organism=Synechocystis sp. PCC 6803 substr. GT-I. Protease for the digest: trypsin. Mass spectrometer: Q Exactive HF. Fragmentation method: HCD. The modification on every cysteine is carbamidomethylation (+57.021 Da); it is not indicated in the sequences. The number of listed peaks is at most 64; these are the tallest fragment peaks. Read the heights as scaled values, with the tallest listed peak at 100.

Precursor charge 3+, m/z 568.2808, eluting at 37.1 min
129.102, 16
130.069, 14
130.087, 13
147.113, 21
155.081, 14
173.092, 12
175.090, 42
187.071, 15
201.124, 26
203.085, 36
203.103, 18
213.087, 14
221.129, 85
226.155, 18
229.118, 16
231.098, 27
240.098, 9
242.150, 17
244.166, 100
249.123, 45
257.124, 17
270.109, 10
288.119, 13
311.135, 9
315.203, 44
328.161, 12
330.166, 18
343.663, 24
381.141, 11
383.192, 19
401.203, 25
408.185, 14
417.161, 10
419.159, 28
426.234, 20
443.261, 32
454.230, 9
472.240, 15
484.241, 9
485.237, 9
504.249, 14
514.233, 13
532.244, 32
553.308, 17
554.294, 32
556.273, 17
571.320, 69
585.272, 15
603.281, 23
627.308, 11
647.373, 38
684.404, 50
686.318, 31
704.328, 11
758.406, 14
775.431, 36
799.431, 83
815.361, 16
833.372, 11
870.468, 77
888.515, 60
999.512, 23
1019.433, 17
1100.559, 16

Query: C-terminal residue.
Lysine, symbol K.

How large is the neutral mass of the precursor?
In daltons, 1701.821, from (m/z − 1.00728) × 3.

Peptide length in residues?
It has 16 residues.

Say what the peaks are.
y1 +K	147.113
y2 +P	244.166
y3 +A	315.203
y4 +Q	443.261
y5 +Q	571.320
y6 +I	684.404
y7 +D	799.431
y8 +A	870.468
y9 +E	999.512
y10 +T	1100.559
b2 +MA	203.085
b4 +TD	419.159
b5 +L	532.244
b6 +A	603.281
b7 +T	704.328
b8 +E	833.372
b10 +AD	1019.433
y1-18	129.102
y1-17	130.087
y2-18	226.155
y4-17	426.234
y5-17	554.294
b5-18	514.233
b6-18	585.272
b7-18	686.318
b8-18	815.361
a2	175.090
a5	504.249
internal AT-18	155.081
internal AT	173.092
internal AD	187.071
internal DL-28	201.124
internal TE-28	203.103
internal TE-18	213.087
internal DL	229.118
internal TE	231.098
internal IQ	242.150
internal QQ	257.124
internal ATD-18	270.109
internal ATD	288.119
internal QQA	328.161
internal TDL	330.166
internal ATDL	401.203
internal TEAD	417.161
internal DIQQ	485.237

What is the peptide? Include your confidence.
1) MATDLATEADIQQAPK, probability 0.99